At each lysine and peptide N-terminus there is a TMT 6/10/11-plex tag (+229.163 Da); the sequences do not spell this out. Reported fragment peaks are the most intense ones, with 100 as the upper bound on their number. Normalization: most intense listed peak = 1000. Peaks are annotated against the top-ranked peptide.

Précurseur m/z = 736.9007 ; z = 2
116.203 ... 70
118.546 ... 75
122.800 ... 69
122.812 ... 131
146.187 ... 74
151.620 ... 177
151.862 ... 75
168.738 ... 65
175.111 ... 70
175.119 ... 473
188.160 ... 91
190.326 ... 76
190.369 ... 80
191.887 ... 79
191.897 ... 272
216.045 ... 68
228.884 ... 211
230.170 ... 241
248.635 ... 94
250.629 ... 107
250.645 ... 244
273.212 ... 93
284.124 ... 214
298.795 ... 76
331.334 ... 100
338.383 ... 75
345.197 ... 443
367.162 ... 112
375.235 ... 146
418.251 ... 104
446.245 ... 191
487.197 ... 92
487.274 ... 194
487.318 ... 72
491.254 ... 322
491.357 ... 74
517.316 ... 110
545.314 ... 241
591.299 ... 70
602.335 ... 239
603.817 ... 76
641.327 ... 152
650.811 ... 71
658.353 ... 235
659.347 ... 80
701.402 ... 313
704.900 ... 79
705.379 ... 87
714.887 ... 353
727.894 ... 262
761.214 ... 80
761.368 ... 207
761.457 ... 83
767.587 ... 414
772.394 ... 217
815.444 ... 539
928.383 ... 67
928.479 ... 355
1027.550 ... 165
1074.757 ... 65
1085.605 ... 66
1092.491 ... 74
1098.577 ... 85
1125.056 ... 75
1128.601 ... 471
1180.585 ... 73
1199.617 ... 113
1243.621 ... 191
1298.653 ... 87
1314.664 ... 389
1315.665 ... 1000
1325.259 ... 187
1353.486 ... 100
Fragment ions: 175.119 y1 +R, 375.235 y3 +TV, 658.353 y6 +PGE, 772.394 y7 +N, 928.479 y9 +GV, 1027.550 y10 +V, 1128.601 y11 +T, 345.197 b1 +D, 446.245 b2 +T, 545.314 b3 +V, 602.335 b4 +G, 701.402 b5 +V, 815.444 b6 +N, 1199.617 b10, 641.327 y6-NH3, 418.251 a2, 517.316 a3, 727.894 parent-H2O++, 284.124 internal PGE, 230.170 whole tag
Candidates:
#1 DTVGVNPGETVR 99%
Modifications: only the fixed ones
Elemental formula: C59[13C]4H106N17[15N]O22
Theoretical neutral mass: 1471.7834 Da
Bond coverage: 9 of 11
Residues the ladder does not order: P7-E9

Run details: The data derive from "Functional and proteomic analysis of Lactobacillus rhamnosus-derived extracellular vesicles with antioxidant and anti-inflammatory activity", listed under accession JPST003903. Species of origin: Lacticaseibacillus rhamnosus. Experimental condition: strain: BS-Pro-8 (KCTC 15876BP); material: bacterial vesicles (extracellular vesicles and cell-derived vesicles, pooled); method: TMT 6-plex, nano-LC C18, Orbitrap Exploris 480; tmt channels: extracellular vesicles and cell-derived vesicles. Digestion protease: trypsin. MS2 fragmentation method: HCD.